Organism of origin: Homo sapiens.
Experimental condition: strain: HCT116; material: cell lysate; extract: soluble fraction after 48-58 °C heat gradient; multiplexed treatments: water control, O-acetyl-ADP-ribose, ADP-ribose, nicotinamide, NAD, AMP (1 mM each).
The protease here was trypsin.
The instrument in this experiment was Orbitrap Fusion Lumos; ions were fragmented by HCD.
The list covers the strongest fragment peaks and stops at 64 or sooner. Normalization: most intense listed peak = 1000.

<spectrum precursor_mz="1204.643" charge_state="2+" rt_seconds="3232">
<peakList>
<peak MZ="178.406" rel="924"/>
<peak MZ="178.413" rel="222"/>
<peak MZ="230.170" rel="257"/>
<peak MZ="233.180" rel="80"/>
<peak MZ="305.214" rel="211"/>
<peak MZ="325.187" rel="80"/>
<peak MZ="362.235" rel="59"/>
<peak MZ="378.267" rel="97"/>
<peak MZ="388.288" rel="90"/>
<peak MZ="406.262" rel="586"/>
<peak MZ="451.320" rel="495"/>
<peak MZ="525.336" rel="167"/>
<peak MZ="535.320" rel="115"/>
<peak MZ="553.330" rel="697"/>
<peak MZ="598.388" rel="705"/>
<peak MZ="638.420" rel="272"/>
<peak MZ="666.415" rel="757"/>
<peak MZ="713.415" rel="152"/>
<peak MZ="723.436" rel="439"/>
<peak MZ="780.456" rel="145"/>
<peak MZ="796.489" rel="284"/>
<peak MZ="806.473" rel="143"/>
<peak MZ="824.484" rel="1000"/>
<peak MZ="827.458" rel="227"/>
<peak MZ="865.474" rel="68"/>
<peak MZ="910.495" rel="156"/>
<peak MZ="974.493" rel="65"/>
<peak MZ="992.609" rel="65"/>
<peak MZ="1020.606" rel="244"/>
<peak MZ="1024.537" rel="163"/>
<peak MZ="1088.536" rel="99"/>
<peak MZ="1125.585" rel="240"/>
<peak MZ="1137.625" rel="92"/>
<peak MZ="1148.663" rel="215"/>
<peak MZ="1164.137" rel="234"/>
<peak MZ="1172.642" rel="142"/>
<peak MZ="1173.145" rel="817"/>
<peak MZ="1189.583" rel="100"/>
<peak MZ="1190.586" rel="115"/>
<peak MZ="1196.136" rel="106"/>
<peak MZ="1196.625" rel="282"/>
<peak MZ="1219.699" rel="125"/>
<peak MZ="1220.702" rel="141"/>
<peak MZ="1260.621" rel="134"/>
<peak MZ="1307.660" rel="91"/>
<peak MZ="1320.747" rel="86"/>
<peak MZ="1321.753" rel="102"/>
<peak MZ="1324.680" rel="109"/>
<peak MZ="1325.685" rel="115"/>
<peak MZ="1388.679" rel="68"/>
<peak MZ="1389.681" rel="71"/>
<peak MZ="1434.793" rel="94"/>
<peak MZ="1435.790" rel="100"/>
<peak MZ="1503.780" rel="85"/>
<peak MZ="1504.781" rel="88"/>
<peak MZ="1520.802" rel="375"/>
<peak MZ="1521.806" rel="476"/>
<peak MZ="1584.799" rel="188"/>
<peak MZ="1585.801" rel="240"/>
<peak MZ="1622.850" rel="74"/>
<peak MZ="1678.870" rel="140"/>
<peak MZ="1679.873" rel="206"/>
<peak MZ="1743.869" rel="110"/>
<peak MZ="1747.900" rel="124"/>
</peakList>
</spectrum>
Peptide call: (tmtpro)-TFIGTPVQATNM(ox)NDFK(tmtpro) - confident
Modified residues: a TMTpro tag on the N-terminus, oxidation on M12 and a TMTpro tag on K16; Molecular formula: C95[13C]14H172N22[15N]4O32S; Matched intensity: 76%; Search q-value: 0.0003; From protein: Thioredoxin-like protein 1 (TXNL1, O43396); Taxon: Homo sapiens; Precursor neutral mass: 2407.271 Da
Ion assignments: 451.320 (y1 +K(tmtpro)) | 598.388 (y2 +F) | 713.415 (y3 +D) | 827.458 (y4 +N) | 974.493 (y5 +M(ox)) | 1088.536 (y6 +N) | 1189.583 (y7 +T) | 1260.621 (y8 +A) | 1388.679 (y9 +Q) | 1584.799 (y11 +PV) | 406.262 (b1 +(tmtpro)-T) | 553.330 (b2 +F) | 666.415 (b3 +I) | 723.436 (b4 +G) | 824.484 (b5 +T) | 1020.606 (b7 +PV) | 1148.663 (b8 +Q) | 1219.699 (b9 +A) | 1320.747 (b10 +T) | 1434.793 (b11 +N) | 910.495 (y5-CH4SO) | 1024.537 (y6-CH4SO) | 1125.585 (y7-CH4SO) | 1196.625 (y8-CH4SO) | 1324.680 (y9-CH4SO) | 1520.802 (y11-CH4SO) | 1678.870 (y13-CH4SO) | 535.320 (b2-H2O) | 806.473 (b5-H2O) | 378.267 (a1) | 525.336 (a2) | 638.420 (a3) | 796.489 (a5) | 992.609 (a7) | 1172.642 (precursor-CH4SO^2+) | 1196.136 (precursor-NH3^2+) | 325.187 (internal-PVQ) | 305.214 (tag ion) | 1190.586 (y7 iso1) | 1220.702 (b9 iso1) | 1321.753 (b10 iso1) | 1325.685 (y9-CH4SO iso1) | 1389.681 (y9 iso1) | 1435.790 (b11 iso1) | 1521.806 (y11-CH4SO iso1) | 1585.801 (y11 iso1) | 1679.873 (y13-CH4SO iso1)